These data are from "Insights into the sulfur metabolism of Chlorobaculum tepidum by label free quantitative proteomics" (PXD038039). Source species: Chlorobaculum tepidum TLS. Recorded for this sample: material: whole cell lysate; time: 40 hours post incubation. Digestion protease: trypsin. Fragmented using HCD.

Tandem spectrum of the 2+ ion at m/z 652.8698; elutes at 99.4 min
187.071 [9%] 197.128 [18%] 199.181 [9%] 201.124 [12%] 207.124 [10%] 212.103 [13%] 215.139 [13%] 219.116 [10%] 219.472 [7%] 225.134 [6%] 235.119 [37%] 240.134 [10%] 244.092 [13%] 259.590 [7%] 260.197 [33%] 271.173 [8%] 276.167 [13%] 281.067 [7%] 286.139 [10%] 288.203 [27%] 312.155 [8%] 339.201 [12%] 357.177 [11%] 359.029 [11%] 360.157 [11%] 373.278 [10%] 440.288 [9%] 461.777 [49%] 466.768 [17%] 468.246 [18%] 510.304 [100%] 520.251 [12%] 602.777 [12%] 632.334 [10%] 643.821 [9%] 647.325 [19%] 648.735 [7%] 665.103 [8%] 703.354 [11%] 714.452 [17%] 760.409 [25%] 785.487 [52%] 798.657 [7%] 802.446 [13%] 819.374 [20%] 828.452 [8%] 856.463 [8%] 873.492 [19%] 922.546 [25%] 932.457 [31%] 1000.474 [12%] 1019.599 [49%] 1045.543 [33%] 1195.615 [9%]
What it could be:
#1 GDIPHANGGLLLK (confident)
PTMs: none; Formula: C58H97N17O17; Monoisotopic mass: 1303.7248 Da; Mass error: +0.2 ppm; Share of listed intensity explained: 52%; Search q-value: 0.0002; From protein: Probable phosphoketolase (CT1524, Q8KCA0); Position in protein: 360-372; Protein's organism: Chlorobaculum tepidum; Termini: one end was not made by the enzyme; Residues the ladder does not order: G1-I3, N7-G9, L12-K13
Fragment matches: y2 (260.197), y3 (373.278), y7 (714.452), y8 (785.487), y9 (922.546), y9^2+ (461.777), y10 (1019.599), y10^2+ (510.304), b3 (286.139), b5 (520.251), b9 (819.374), b10 (932.457), b11 (1045.543), int. PH-CO (207.124), int. PH (235.119)